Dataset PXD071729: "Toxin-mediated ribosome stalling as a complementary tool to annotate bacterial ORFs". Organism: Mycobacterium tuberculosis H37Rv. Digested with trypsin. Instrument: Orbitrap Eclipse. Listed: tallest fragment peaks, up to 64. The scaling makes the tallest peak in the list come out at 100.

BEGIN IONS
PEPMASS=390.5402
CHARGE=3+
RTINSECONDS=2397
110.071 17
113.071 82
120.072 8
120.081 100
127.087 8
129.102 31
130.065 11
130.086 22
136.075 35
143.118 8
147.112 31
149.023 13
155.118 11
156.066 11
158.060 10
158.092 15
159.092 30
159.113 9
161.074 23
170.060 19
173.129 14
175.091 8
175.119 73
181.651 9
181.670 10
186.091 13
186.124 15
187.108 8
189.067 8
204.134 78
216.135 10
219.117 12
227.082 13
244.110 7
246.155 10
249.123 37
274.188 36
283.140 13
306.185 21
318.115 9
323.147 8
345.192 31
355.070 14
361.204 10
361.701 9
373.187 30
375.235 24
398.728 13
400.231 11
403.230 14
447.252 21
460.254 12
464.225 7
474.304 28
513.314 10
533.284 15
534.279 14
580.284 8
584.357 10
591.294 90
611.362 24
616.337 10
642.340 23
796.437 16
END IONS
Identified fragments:
m/z 110.07: Imm-H
m/z 120.08: Imm-F
m/z 158.09: y1-NH3
m/z 175.12: y1
m/z 249.12: a2
m/z 274.19: y2
m/z 283.14: int(PGQ)
m/z 306.19: y5²⁺
m/z 323.15: int(GQH)
m/z 361.70: y6-NH3²⁺
m/z 375.24: y3
m/z 398.73: y7²⁺
m/z 447.25: y8²⁺
m/z 474.30: y4
m/z 611.36: y5
m/z 796.44: y7
Matches:
1) FEPGQHVTVR | very strong
Calculated monoisotopic mass: 1168.5989 Da
Precursor mass error: -0.1 ppm
Backbone bonds with an ion: 7 of 9
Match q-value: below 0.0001
Stretches of unproven order: F1-E2, G4-Q5